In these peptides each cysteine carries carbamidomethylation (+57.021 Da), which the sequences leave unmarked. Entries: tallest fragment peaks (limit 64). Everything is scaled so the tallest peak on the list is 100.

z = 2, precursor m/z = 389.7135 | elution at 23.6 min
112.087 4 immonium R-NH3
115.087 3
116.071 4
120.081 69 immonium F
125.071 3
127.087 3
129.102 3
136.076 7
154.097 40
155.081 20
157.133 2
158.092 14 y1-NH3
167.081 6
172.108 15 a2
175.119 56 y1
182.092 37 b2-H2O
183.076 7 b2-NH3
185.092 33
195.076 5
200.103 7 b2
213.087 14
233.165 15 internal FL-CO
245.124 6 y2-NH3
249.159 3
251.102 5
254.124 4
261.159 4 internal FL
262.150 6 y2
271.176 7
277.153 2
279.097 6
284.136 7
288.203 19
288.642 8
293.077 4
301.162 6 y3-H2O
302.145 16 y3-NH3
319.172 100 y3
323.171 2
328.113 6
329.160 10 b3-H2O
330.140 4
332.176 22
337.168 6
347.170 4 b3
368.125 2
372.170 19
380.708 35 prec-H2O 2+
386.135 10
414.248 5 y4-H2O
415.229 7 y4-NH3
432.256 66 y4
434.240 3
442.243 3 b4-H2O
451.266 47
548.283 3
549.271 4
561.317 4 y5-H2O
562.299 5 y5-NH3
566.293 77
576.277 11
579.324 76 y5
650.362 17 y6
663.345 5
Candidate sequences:
#1 QAFLGSR [99%]
Theoretical neutral mass: 777.4133 Da
Matched intensity: 58%

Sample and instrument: Recorded for this sample: run type: standard. Fragmentation used: HCD. Origin: chemical peptide synthesis.